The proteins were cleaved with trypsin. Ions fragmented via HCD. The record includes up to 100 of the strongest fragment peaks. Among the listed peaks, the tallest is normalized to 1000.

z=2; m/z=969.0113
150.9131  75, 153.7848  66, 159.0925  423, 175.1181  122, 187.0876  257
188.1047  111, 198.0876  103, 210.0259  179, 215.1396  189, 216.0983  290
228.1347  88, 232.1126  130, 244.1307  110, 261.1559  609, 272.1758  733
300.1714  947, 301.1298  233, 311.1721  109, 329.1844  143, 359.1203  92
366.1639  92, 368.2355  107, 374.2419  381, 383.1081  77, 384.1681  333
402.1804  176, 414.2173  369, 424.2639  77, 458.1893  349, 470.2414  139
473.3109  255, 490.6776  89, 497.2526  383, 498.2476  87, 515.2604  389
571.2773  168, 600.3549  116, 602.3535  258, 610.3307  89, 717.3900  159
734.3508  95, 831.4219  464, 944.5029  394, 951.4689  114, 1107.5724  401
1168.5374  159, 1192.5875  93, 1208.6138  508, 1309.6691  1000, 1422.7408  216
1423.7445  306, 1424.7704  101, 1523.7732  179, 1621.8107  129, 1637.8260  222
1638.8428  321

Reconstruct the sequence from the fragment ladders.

In neutral form, the 2+ precursor at m/z 969.0113 has a mass of 1936.008 Da.

The y series is read from the C-terminus and starts from water plus a proton (19.018):
y2 261.1559: +242.1381 = a gap (could be E + L/I, or K + N, in either order)
y3 374.2419: +113.0860 = L/I
y4 473.3109: +99.0690 = V
y5 602.3535: +129.0426 = E
y6 717.3900: +115.0365 = D
y7 831.4219: +114.0319 = N
y8 944.5029: +113.0810 = L/I
y9 1107.5724: +163.0695 = Y
y10 1208.6138: +101.0414 = T
y11 1309.6691: +101.0553 = T
y12 1422.7408: +113.0717 = L/I
y13 1523.7732: +101.0324 = T
y14 1637.8260: +114.0528 = N
How far from the last y ion to MH+? 299.19 = a stretch that the mass alone does not identify

b series, N-terminal end first, starting from the mass of a proton (1.007):
b2 300.1714: +299.1641 = a gap (could be L/I + W, in either order)
b3 414.2173: +114.0459 = N
b4 515.2604: +101.0431 = T

Partial sequence: [299.1641]NTLTTYLNDEVL[242.1381]. Each L may be isoleucine.

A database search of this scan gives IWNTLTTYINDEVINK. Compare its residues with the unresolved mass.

299.1641: IW, 299.163 by calculation
242.1381: NK, 242.138 by calculation
Whole peptide: calculated 1935.994 Da, measured 1936.008.

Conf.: 0.99
Fragment matches:
159.0925: immonium W
188.1047: int NT-CO
198.0876: int NT-H2O
215.1396: int TL
216.0983: int NT
228.1347: int IN
244.1307: y2-NH3
261.1559: y2
272.1758: a2
300.1714: b2
301.1298: int WN
311.1721: int NTL-H2O
329.1844: int NTL
359.1203: int NDE
366.1639: int TTY
374.2419: y3
384.1681: int WNT-H2O
402.1804: int WNT
414.2173: b3
458.1893: int NDEV
473.3109: y4
497.2526: b4-H2O
515.2604: b4
602.3535: y5
610.3307: b5-H2O
717.3900: y6
831.4219: y7
944.5029: y8
1107.5724: y9
1208.6138: y10
1309.6691: y11
1422.7408: y12
1423.7445: y12 isotope
1523.7732: y13
1637.8260: y14
1638.8428: y14 isotope